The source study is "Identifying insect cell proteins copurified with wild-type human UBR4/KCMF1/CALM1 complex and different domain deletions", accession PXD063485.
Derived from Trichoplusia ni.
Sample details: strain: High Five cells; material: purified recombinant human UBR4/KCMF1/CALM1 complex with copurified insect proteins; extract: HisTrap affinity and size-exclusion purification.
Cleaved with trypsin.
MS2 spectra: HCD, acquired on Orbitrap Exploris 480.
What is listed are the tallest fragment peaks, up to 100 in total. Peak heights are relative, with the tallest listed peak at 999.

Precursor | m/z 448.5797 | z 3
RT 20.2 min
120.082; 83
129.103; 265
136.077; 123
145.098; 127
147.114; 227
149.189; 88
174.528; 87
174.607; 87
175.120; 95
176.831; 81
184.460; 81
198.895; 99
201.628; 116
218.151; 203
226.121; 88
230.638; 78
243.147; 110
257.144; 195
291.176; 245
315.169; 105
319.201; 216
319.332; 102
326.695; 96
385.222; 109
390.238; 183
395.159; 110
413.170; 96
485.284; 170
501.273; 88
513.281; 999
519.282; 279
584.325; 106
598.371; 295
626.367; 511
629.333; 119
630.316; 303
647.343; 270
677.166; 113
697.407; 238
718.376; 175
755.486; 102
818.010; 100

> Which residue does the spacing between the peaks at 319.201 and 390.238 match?
The spacing of 71.037 matches alanine (A), whose residue mass is 71.037.

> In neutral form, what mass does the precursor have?
Evaluating 3 × (m/z − 1.00728) gives 1342.717 Da.

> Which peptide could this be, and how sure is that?
VREQLAQEATAK (99%)

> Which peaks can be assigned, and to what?
147.114 -> y1+, 218.151 -> y2+, 319.201 -> y3+, 390.238 -> y4+, 519.282 -> y5+, 647.343 -> y6+, 718.376 -> y7+, 385.222 -> b3+, 513.281 -> b4+, 257.144 -> b4++, 626.367 -> b5+, 697.407 -> b6+, 129.103 -> y1-H2O+, 501.273 -> y5-H2O+, 629.333 -> y6-H2O+, 630.316 -> y6-NH3+, 315.169 -> y6-H2O++, 120.082 -> b2-NH3++, 485.284 -> a4+, 598.371 -> a5+

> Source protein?
Spectrin beta chain, non-erythrocytic 1 isoform X1 (LOC113507246, A0A7E5WZP3), residues 1242 to 1253.

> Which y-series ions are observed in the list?
y1, y2, y3, y4, y5, y6 and y7.

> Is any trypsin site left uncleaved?
1 in total, after R2.

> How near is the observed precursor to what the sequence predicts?
The calculated m/z is 448.5808, so the error is -2.4 ppm.